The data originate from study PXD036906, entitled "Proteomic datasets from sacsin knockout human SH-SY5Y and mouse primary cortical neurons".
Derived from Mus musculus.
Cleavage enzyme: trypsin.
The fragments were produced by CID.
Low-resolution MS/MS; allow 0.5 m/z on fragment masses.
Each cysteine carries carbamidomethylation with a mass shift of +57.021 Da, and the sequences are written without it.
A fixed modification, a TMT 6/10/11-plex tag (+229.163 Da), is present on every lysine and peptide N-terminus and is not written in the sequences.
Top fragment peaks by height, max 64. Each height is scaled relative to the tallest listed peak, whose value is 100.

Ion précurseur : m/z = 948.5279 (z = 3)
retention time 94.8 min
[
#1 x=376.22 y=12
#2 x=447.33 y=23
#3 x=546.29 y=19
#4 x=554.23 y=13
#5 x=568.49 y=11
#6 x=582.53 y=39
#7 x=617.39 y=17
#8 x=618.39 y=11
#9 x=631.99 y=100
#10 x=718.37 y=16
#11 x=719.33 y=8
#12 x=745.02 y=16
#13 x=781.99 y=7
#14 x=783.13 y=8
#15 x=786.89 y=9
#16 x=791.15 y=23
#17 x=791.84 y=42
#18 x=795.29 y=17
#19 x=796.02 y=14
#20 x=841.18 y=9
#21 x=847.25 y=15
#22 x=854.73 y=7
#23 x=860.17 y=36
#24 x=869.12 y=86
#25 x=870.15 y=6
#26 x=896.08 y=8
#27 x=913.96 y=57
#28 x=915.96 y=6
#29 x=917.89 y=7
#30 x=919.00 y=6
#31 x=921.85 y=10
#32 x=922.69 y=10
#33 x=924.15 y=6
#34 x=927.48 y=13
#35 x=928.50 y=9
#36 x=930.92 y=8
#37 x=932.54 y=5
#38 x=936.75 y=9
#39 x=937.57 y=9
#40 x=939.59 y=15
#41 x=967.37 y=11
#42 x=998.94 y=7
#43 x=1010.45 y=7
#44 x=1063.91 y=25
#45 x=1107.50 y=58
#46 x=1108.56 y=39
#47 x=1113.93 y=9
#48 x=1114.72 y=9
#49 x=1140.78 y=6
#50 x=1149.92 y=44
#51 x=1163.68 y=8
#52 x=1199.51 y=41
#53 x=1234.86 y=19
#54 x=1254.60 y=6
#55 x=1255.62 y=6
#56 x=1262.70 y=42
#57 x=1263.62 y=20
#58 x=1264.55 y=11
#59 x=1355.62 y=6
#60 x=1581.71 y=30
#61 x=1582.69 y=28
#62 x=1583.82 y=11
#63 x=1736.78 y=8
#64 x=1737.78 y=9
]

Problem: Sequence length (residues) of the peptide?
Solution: 23 residues in total.

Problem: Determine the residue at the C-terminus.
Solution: Lysine (K)

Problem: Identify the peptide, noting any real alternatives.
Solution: RPAAASPSPVVPETFPYETAVAK
Match probability: 0.99

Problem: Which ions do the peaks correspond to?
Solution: 376.22: y1; 447.33: y2; 546.29: y3; 554.23: b3 or y8 2+; 582.53: b10 2+; 617.39: y4; 631.99: b11 2+; 718.37: y5; 719.33: y5 iso1; 745.02: b13 2+; 786.89: b14-NH3 2+ or b14-H2O 2+; 791.84: y12 2+; 795.29: b14 2+; 841.18: y13 2+; 860.17: b15-H2O 2+; 869.12: b15 2+; 917.89: b16 2+; 967.37: b8; 998.94: b17 2+; 1010.45: y7; 1063.91: b18 2+; 1107.50: y8; 1108.56: y8 iso1; 1113.93: b19 2+; 1149.92: b20 2+; 1163.68: b10; 1199.51: b21 2+; 1234.86: b22 2+; 1254.60: y9; 1255.62: y9 iso1; 1262.70: b11; 1263.62: b11 iso1; 1355.62: y10; 1581.71: y12; 1582.69: y12 iso1; 1736.78: b15; 1737.78: b15 iso1

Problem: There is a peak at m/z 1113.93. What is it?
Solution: The annotation at m/z 1113.93 is b19 2+, which stands for the first 19 residues (RPAAASPSPVVPETFPYET), charge 2+.

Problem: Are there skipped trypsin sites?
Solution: No missed sites.

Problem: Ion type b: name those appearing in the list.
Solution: b8, b10, b11, b13, b14, b15, b16, b17, b18, b19, b20, b21 and b22.

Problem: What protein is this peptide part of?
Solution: Repulsive guidance molecule A (Rgma, Q6PCX7), residues 340 to 362.